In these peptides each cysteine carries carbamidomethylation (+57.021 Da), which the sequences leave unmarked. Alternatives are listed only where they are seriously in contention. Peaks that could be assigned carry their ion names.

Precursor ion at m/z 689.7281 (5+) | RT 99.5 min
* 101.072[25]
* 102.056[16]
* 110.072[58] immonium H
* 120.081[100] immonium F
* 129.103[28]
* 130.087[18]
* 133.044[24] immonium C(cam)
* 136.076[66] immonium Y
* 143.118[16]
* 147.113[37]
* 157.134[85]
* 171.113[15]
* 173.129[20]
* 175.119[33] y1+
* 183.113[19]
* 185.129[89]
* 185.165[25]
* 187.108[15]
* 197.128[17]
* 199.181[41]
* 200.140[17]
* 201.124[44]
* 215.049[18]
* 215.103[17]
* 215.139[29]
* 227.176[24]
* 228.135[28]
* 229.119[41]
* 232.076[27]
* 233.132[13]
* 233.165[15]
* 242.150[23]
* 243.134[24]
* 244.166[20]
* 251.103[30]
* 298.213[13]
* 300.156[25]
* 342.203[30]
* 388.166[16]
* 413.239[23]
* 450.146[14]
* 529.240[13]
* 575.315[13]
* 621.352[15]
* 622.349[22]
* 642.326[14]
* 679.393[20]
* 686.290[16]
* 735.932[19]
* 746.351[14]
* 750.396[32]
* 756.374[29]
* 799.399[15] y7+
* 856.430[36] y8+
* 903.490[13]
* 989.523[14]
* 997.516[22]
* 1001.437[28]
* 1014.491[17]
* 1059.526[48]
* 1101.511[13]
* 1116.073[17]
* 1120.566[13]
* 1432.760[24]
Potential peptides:
1) SSYLNIVGLVGSIDNDFCGTDM[Oxidation]TIGTDSALHR	60%
2) anything else	40%
Observed mass: 3443.604 Da
Probable second peptide in the scan: DYIHINIGALELSANHNILQIVDVCHDVEK, charge 5, m/z 689.35; its peaks: y1+ 147.113, b4+ 529.240, b5+ 642.326, b9+ 997.516, y8+ 1001.437

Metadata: The sample under study is from Homo sapiens. Experimental condition: strain: U2OS; material: cells; treatment: MG132 (proteasome inhibitor); dose: 10 µM; time: 4 h; medium: DMEM with 10% fetal bovine serum; extract: diGly (K-ε-GG) antibody enrichment; fraction: pool P1. The proteins underwent trypsin digestion. Mass spectrometer Q Exactive, fragmentation HCD.